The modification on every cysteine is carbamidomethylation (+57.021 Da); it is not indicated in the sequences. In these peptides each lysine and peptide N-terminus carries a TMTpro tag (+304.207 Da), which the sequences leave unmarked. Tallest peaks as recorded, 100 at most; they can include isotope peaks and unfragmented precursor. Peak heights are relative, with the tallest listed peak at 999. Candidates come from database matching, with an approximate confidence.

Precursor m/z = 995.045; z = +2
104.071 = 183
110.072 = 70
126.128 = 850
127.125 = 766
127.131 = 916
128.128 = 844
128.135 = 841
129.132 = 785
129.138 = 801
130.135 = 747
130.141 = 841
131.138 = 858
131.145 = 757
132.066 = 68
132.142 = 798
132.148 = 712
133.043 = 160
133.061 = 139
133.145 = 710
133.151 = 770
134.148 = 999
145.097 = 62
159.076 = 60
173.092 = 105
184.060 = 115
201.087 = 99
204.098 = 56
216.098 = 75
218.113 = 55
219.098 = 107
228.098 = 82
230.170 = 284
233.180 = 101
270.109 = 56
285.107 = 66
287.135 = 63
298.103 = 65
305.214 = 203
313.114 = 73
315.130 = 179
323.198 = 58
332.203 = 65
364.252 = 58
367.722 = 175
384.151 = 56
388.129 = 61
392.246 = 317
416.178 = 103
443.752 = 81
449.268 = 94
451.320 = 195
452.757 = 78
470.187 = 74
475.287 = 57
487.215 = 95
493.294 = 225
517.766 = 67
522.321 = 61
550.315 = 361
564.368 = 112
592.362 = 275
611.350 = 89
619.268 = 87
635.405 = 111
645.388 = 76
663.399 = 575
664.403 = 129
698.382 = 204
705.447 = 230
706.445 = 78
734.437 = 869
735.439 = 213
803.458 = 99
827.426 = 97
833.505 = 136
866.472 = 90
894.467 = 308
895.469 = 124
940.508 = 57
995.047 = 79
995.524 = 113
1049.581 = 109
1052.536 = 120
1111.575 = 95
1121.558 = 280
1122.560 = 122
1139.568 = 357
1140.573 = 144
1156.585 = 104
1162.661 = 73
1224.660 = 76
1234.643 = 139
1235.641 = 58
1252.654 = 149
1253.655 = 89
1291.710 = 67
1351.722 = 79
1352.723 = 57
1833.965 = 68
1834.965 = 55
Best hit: STVLQSELESCK
Conf.: 0.99
Modifications: only the fixed ones; Elemental formula: C72[13C]14H147N17[15N]4O29S; Monoisotopic mass: 1988.0745 Da; Bond coverage: 10 of 11; Species: Homo sapiens; Residues the ladder does not order: S6-E7
Assigned peaks:
tag reporter: 126.128
tag reporter: 127.125
tag reporter: 127.131
tag reporter: 128.128
tag reporter: 128.135
tag reporter: 129.132
tag reporter: 129.138
tag reporter: 130.135
tag reporter: 130.141
tag reporter: 131.138
tag reporter: 131.145
tag reporter: 132.142
tag reporter: 132.148
Imm-C(cam): 133.043
tag reporter: 133.145
tag reporter: 133.151
tag reporter: 134.148
intact tag: 305.214
a1: 364.252
b1: 392.246
y1: 451.320
b2-H2O: 475.287
b2: 493.294
a3: 564.368
b3: 592.362
y2: 611.350
y3: 698.382
b4: 705.447
b4 isotope: 706.445
y4: 827.426
b5: 833.505
y5: 940.508
prec++: 995.047
b7: 1049.581
y7: 1156.585
b8: 1162.661
b9: 1291.710

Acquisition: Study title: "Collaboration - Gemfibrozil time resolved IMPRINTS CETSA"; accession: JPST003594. Organism(s): Homo sapiens. Sample details: strain: PC3; fraction: 8. Proteins were subjected to digestion with trypsin. The peptide ions were fragmented by HCD; the mass spectrometer was Q Exactive.